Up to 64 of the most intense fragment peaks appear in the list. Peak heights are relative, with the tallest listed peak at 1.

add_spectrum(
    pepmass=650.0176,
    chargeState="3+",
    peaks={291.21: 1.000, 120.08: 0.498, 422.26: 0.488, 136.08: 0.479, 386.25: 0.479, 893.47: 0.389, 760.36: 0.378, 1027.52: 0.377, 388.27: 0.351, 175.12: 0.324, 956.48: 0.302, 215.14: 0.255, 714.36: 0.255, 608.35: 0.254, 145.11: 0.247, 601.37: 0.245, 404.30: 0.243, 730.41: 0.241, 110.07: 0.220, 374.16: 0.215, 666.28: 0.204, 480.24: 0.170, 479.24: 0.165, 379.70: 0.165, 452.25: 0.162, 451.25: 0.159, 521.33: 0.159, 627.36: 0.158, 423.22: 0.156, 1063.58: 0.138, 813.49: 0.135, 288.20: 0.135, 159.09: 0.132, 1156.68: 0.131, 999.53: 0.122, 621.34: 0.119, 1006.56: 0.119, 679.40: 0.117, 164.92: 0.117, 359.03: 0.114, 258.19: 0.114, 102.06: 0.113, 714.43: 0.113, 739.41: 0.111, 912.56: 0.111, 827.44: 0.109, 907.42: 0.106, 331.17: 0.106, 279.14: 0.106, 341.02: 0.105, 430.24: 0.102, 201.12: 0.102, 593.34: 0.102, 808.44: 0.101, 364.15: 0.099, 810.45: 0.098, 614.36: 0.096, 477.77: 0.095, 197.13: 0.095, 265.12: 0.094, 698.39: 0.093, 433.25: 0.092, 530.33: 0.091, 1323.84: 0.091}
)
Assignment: TIRPMDIEAIEASVMK[+144.1021] (firm, 99%)
Modified residues: an iTRAQ 4-plex tag on K16; Chemical formula: C81[13C]3H146N21[15N]O26S2; Theoretical neutral mass: 1947.0291 Da; Precursor error: +1.0 ppm; Intensity explained: 32%; Cleavages seen: 11 of 15; Source protein: Pyruvate dehydrogenase E1 component subunit beta, mitochondrial (Pdhb, Q9D051); Position in protein: 270-285; Protein's organism: Mus musculus; Neutral mass: 1947.031 Da
Ions assigned: 291.21 y1 | 422.26 y2 | 1027.52 b9 | 956.48 b8 | 215.14 b2 | 714.36 b6 | 608.35 y4 | 145.11 cleaved tag | 521.33 y3 | 999.53 a9 | 679.40 y5 | 102.06 immonium E | 827.44 b7 | 808.44 y6 | 197.13 b2-H2O

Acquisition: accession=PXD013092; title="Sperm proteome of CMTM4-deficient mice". The origin of the sample is Mus musculus. Conditions of this sample: material: sperm; itraq mix: Cmtm4 knockout and wild type. Digest: trypsin. Recorded on Q Exactive.